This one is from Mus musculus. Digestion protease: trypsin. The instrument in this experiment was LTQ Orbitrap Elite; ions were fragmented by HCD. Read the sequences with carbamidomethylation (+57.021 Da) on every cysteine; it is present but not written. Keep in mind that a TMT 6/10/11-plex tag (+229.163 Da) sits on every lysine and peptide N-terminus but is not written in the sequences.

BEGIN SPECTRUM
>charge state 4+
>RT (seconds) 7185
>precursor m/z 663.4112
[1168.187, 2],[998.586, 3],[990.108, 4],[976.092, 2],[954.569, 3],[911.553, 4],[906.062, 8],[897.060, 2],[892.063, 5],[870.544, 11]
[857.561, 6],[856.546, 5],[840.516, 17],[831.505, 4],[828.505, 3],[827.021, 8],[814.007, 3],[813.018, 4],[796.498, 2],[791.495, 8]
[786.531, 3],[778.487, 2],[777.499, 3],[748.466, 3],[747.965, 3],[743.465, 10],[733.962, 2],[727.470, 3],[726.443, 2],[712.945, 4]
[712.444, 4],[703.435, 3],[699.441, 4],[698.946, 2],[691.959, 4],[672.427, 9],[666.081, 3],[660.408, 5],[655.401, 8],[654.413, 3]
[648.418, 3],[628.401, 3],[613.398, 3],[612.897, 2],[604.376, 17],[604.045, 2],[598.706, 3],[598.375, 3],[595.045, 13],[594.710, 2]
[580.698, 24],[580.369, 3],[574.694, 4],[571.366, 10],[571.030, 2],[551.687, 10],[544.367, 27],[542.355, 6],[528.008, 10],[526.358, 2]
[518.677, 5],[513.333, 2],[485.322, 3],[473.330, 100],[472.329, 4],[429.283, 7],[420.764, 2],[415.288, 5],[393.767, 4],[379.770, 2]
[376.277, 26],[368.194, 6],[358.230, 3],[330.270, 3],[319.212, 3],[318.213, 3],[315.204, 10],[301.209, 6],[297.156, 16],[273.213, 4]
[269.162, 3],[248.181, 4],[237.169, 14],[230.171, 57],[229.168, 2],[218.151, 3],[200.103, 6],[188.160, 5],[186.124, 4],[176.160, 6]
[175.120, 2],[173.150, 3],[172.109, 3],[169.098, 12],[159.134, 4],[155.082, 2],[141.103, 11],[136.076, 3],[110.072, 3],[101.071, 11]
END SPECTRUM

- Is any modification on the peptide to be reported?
  No, none to report.

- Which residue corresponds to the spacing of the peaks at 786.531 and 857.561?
  Spacing 71.030 -> alanine (A), residue mass 71.037.

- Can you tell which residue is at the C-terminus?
  Residue: lysine (K).

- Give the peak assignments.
  - 473.330: y2
- 230.171: cleaved tag
- 544.367: y3
- 376.277: y1
- 580.698: b12^3
- 604.376: b13^3
- 840.516: y6
- 297.156: internal PAQ
- 237.169: y2^2
- 169.098: internal AP
- 870.544: b12^2
- 101.071: imm Q
- 141.103: internal AP-CO
- 528.008: b10^3
- 551.687: b11^3
- 743.465: y5
- 672.427: y4
- 906.062: b13^2
- 655.401: y4-NH3
- 827.021: b11^2
- 429.283: b5^2
- 368.194: internal APAQ
- 200.103: internal AQ
- 301.209: b1
- 857.561: b5
- 660.408: b15^3
- 691.959: b8^2
- 273.213: a1
- 911.553: y7
- 393.767: b4^2
- 990.108: b15^2
- 358.230: b2
- 786.531: b4
- 998.586: y8
- 172.109: internal AQ-CO
- 485.322: b9^3
- 628.401: internal AKAQ
- 654.413: y4-H2O
- 513.333: b7^2
- 526.358: y3-H2O
- 420.764: y6^2
- 897.060: b13-H2O^2
- 726.443: y5-NH3

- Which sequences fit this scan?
  AGAKAPAKAQASAPAQAPK (near certain, 99%)

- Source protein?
  Large ribosomal subunit protein eL29 (Rpl29, P47915), residues 127 to 145.

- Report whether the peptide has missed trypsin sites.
  2, after K4 and K8.